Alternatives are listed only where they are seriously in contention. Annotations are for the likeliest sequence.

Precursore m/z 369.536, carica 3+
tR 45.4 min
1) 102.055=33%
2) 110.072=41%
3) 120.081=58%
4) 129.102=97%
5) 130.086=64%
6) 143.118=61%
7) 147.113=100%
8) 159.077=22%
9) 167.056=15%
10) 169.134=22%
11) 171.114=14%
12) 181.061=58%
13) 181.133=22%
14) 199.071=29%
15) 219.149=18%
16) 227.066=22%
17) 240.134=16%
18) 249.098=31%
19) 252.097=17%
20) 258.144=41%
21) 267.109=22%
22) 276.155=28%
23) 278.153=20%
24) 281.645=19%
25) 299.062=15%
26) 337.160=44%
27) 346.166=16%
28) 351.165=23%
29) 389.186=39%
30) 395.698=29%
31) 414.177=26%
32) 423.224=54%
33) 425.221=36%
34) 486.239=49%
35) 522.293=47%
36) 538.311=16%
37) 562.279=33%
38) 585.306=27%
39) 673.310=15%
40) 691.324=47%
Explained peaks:
y1	147.11
y2	276.16
y3	423.22
y4	522.29
b3	389.19
b4	486.24
b5	585.31
y1-H2O	129.10
y1-NH3	130.09
y2-H2O	258.14
E immonium	102.06
F immonium	120.08
Best match: KMEPVVFEK (0.99)
PTMs: none
Elemental formula: C51H83N11O14S
Theoretical neutral mass: 1105.5842 Da
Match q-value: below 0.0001
Source protein: Stromal membrane-associated protein 2 (Smap2, Q7TN29)
Protein positions: 152-160
Observed mass: 1105.586 Da
Order not shown by the fragments: K1-E3

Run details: The sample was sourced from Mus musculus. Sample conditions: strain: C57BL/10J; extract: SDS lysate, MED FASP LysC and trypsin digest. The digest was prepared with trypsin. Recorded with HCD fragmentation (instrument: Q Exactive HF).